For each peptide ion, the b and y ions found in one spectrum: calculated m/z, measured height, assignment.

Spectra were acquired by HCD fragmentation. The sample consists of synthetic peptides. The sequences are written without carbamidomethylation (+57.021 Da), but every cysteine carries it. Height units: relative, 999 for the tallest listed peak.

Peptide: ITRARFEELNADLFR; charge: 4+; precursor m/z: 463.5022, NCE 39
175.119 699 y1
215.139 130 b2
299.693 30 b5++
322.187 659 y2
371.240 40 b3
435.271 579 y3
437.748 310 b7++
502.270 999 b8++
550.298 340 y4
558.812 190 b9++
615.833 539 b10++
621.336 130 y5
651.352 80 b11++
708.865 90 b12++

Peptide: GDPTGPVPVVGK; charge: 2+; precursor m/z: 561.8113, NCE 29
147.113 10 y1
173.056 20 b2
204.134 80 y2
270.108 20 b3
303.203 50 y3
348.226 20 y7++
371.156 40 b4
428.178 100 b5
475.787 999 y10++
499.324 190 y5
624.299 30 b7
695.445 210 y7
752.466 360 y8
820.420 10 b9
853.514 170 y9
919.488 20 b10
950.567 50 y10

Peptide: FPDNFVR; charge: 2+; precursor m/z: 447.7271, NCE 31
175.119 130 y1
245.128 30 b2
274.187 50 y2
374.193 949 y6++
421.256 100 y3
474.198 40 b4
535.299 529 y4
650.326 999 y5
747.378 629 y6

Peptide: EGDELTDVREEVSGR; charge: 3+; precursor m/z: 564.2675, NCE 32
175.119 40 y1
187.071 10 b2
232.140 10 y2
302.098 30 b3
319.172 40 y3
416.717 90 y7++
418.241 60 y4
466.251 999 y8++
523.765 310 y9++
547.283 20 y5
574.289 999 y10++
630.831 589 y11++
676.326 40 y6
695.352 170 y12++
730.331 20 b13++
752.866 130 y13++
781.376 130 y14++

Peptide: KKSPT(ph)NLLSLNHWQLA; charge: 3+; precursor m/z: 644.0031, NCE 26
129.102 30 b2++
203.139 300 y2
257.197 20 b2
331.198 20 y3
344.229 20 b3
368.673 30 b6++
425.215 110 b7++
481.757 180 b8++
517.277 10 y4
525.273 30 b9++
541.293 20 y9++
581.815 20 b10++
622.296 10 b5
638.837 20 b11++
654.336 10 y5
707.366 90 b12++
736.339 20 b6
768.379 70 y6
800.406 210 b13++
849.423 90 b7
864.435 999 b14++
881.463 60 y7
901.453 20 y15++
920.977 190 b15++
962.507 20 b8
968.495 360 y8
1081.579 90 y9

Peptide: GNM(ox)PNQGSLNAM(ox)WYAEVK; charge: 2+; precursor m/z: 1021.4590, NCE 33
147.113 460 y1
172.072 749 b2
246.181 769 y2
319.107 979 b3
375.224 370 y3
446.261 999 y4
609.324 719 y5
658.261 130 b6
795.404 509 y6
862.409 829 y15++
942.439 450 y7
1013.476 390 y8
1127.519 749 y9
1240.603 140 y10
1327.635 200 y11
1384.657 729 y12
1723.811 140 y15